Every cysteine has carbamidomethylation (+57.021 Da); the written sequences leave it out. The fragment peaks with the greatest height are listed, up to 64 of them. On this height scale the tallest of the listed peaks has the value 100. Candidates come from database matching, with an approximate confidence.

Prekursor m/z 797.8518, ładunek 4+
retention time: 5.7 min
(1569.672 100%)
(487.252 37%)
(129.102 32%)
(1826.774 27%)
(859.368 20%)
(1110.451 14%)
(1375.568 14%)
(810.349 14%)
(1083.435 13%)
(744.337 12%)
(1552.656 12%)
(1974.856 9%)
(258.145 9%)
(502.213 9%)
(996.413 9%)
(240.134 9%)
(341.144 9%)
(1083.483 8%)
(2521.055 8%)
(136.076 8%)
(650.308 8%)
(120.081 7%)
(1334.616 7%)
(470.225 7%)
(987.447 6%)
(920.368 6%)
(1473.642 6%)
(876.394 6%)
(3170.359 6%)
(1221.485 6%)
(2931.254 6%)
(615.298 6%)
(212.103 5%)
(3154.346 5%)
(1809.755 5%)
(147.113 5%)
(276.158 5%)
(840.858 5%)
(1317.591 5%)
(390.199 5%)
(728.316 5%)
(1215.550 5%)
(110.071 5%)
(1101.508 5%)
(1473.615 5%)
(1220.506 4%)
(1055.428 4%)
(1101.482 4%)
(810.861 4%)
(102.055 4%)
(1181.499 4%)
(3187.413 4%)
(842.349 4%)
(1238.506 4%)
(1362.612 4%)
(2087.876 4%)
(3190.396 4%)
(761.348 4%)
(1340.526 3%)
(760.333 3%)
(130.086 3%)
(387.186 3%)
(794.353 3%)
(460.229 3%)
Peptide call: KEEDLEDKNNFGAEPPHQNGECYPNEK
Estimated probability: 0.99
Mods: only the fixed ones; Calculated mass: 3187.3789 Da; Mass error: -0.2 ppm; Measured neutral mass: 3187.378 Da; Order not shown by the fragments: K1-E2, G12-E14, G20-E21
Peak identities:
(1569.672 100%) (y13)
(487.252 37%) (y4)
(129.102 32%) (y1-H2O)
(1826.774 27%) (y16)
(859.368 20%) (b7)
(1110.451 14%) (y9)
(1375.568 14%) (y11)
(810.349 14%) (y6)
(1083.435 13%) (none)
(744.337 12%) (b6)
(1552.656 12%) (y13-NH3)
(1974.856 9%) (none)
(258.145 9%) (b2)
(502.213 9%) (b4)
(996.413 9%) (y8)
(240.134 9%) (b2-H2O)
(341.144 9%) (int. PNE)
(1083.483 8%) (b9-H2O)
(2521.055 8%) (b22-H2O)
(136.076 8%) (imm Y)
(650.308 8%) (y5)
(120.081 7%) (imm F)
(1334.616 7%) (a11)
(470.225 7%) (y4-NH3)
(987.447 6%) (b8)
(920.368 6%) (none)
(1473.642 6%) (b13-NH3)
(876.394 6%) (none)
(3170.359 6%) (none)
(1221.485 6%) (y10-NH3)
(2931.254 6%) (y25)
(615.298 6%) (b5)
(212.103 5%) (int. PN)
(3154.346 5%) (none)
(1809.755 5%) (y16-NH3)
(147.113 5%) (y1)
(276.158 5%) (y2)
(840.858 5%) (y14-H2O++)
(1317.591 5%) (none)
(390.199 5%) (y3)
(728.316 5%) (none)
(1215.550 5%) (b10)
(110.071 5%) (imm H)
(1101.508 5%) (b9)
(1473.615 5%) (none)
(1220.506 4%) (y10-H2O)
(1055.428 4%) (none)
(1101.482 4%) (y19++)
(810.861 4%) (none)
(102.055 4%) (imm E)
(1181.499 4%) (b21-NH3++)
(3187.413 4%) (none)
(842.349 4%) (b7-NH3)
(1238.506 4%) (y10)
(1362.612 4%) (b11)
(2087.876 4%) (y18)
(3190.396 4%) (none)
(761.348 4%) (none)
(1340.526 3%) (none)
(760.333 3%) (none)
(130.086 3%) (y1-NH3)
(387.186 3%) (b3)
(794.353 3%) (none)
(460.229 3%) (int. PPHQ)

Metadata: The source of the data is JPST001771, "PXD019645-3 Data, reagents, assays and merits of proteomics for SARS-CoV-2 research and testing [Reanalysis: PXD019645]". Sample details: material: cells. The proteins underwent trypsin digestion. The experiment used Orbitrap Fusion Lumos as its mass spectrometer.